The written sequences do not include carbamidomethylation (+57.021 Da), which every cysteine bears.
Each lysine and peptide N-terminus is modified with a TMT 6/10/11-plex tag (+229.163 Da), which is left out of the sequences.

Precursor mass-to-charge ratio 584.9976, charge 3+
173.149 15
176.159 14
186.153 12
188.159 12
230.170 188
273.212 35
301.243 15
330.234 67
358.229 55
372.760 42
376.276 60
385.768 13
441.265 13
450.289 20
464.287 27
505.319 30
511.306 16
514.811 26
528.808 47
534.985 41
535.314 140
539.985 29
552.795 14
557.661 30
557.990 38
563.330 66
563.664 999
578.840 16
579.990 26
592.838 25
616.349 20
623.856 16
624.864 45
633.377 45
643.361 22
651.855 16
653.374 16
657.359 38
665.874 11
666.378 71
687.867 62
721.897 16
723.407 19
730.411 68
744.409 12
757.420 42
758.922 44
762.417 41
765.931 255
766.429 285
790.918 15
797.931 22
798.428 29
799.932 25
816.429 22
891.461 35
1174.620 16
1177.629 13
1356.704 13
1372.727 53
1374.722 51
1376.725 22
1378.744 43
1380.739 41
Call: QM[Oxidation]KEEQEK, highly likely
Modifications: oxidation on M2 | Monoisotopic mass: 1751.9696 Da | Precursor error: +0.8 ppm | Bond coverage: 7 of 7 | Residues whose order the peaks leave open: none
Peak labels:
173.149 15 unassigned
176.159 14 unassigned
186.153 12 unassigned
188.159 12 unassigned
230.170 188 cleaved tag
273.212 35 unassigned
301.243 15 unassigned
330.234 67 a1
358.229 55 b1
372.760 42 unassigned
376.276 60 y1
385.768 13 unassigned
441.265 13 b2-CH4SO
450.289 20 unassigned
464.287 27 unassigned
505.319 30 y2
511.306 16 unassigned
514.811 26 unassigned
528.808 47 unassigned
534.985 41 unassigned
535.314 140 unassigned
539.985 29 unassigned
552.795 14 unassigned
557.661 30 unassigned
557.990 38 unassigned
563.330 66 unassigned
563.664 999 p-CH4SO^3+
578.840 16 unassigned
579.990 26 unassigned
592.838 25 unassigned
616.349 20 y3-NH3
623.856 16 unassigned
624.864 45 y6^2+
633.377 45 y3
643.361 22 unassigned
651.855 16 unassigned
653.374 16 unassigned
657.359 38 unassigned
665.874 11 unassigned
666.378 71 unassigned
687.867 62 unassigned
721.897 16 unassigned
723.407 19 unassigned
730.411 68 unassigned
744.409 12 y4-H2O
757.420 42 unassigned
758.922 44 unassigned
762.417 41 y4
765.931 255 unassigned
766.429 285 unassigned
790.918 15 unassigned
797.931 22 unassigned
798.428 29 unassigned
799.932 25 unassigned
816.429 22 unassigned
891.461 35 y5
1174.620 16 unassigned
1177.629 13 unassigned
1356.704 13 unassigned
1372.727 53 unassigned
1374.722 51 unassigned
1376.725 22 unassigned
1378.744 43 unassigned
1380.739 41 unassigned

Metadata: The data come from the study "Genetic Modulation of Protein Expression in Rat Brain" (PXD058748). The analysed material came from Rattus norvegicus. Recorded for this sample: material: whole brain. The proteins were cleaved with trypsin. Run on Orbitrap Fusion, fragmented with HCD.